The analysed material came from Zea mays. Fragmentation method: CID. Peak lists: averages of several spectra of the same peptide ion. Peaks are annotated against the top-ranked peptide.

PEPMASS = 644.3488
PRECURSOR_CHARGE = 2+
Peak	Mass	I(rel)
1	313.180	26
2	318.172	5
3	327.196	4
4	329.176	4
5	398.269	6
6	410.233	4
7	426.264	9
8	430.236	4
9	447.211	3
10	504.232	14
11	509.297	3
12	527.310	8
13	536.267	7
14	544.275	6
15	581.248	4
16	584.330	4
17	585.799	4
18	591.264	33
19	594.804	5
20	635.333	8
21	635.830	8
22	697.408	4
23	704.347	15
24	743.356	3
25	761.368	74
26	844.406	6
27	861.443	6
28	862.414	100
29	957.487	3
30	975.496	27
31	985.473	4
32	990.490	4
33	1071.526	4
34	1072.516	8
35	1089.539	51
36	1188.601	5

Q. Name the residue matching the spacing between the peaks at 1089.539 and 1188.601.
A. Gap of 99.062 observed, consistent with residue mass 99.068 for valine (V).

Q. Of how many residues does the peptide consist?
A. It contains 13 residues.

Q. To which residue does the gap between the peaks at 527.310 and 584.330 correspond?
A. It works out to 57.020, which fits glycine (G) (residue mass 57.021).

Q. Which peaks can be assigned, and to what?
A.
318.172,y3
447.211,y4
504.232,y5
591.264,y6
704.347,y7
761.368,y8
862.414,y9
975.496,y10
1089.539,y11
1188.601,y12
594.804,y12 2+
313.180,b3
426.264,b4
527.310,b5
584.330,b6
697.408,b7
743.356,y8-H2O
844.406,y9-H2O
957.487,y10-H2O
1071.526,y11-H2O
1072.516,y11-NH3
536.267,y11-H2O 2+
585.799,y12-H2O 2+
509.297,b5-H2O
398.269,a4
635.333,precursor-H2O 2+
635.830,precursor-NH3 2+
327.196,VNL internal
329.176,NLT internal

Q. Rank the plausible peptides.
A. VVNLTGLSGEGNK (prob. 0.99)